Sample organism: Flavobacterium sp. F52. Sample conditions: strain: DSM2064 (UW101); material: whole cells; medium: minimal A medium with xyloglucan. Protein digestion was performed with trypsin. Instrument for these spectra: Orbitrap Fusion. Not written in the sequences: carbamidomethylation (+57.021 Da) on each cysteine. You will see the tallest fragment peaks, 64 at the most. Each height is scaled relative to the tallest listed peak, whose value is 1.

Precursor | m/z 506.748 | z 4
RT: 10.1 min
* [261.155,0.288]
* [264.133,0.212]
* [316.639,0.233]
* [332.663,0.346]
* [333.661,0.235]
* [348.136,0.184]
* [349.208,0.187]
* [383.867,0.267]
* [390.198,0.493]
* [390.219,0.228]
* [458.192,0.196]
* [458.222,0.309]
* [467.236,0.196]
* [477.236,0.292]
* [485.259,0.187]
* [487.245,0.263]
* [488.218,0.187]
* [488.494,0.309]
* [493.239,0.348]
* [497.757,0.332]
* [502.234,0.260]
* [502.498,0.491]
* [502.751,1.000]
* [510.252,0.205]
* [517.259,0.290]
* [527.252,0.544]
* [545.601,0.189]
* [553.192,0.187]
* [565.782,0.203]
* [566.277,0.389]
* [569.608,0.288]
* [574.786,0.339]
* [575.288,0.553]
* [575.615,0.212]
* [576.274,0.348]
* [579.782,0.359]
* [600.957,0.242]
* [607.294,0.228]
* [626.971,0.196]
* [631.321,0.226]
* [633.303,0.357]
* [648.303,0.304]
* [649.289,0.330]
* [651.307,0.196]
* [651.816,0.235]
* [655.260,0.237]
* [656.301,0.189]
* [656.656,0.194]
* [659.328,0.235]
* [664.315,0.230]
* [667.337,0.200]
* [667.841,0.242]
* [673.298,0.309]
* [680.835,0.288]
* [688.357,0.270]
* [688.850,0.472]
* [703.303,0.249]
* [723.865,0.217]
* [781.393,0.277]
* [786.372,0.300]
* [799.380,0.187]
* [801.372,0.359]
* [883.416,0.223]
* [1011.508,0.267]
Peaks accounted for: 261.155 = y2, 264.133 = y4^2+, 316.639 = b6-NH3^2+, 332.663 = y5^2+, 390.198 = y3, 485.259 = internal HPIH, 502.498 = precursor-NH3^4+, 502.751 = precursor-NH3^4+ iso1, 527.252 = y4, 545.601 = b14^3+, 565.782 = y9-H2O^2+, 566.277 = y9-NH3^2+, 574.786 = y9^2+, 575.288 = y14^3+, 631.321 = y10^2+, 649.289 = b6, 664.315 = y5, 680.835 = b12^2+, 688.357 = y11^2+, 723.865 = y12^2+, 801.372 = y6, 1011.508 = y8
Best match: GDKYNANIHPIHHHENK (prob. 0.99)
Modifications: none; Monoisotopic mass: 2022.9773 Da; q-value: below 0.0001; Observed mass: 2022.963 Da; Residues the ladder does not order: G1-K3, Y4-N5, P10-I11, N16-K17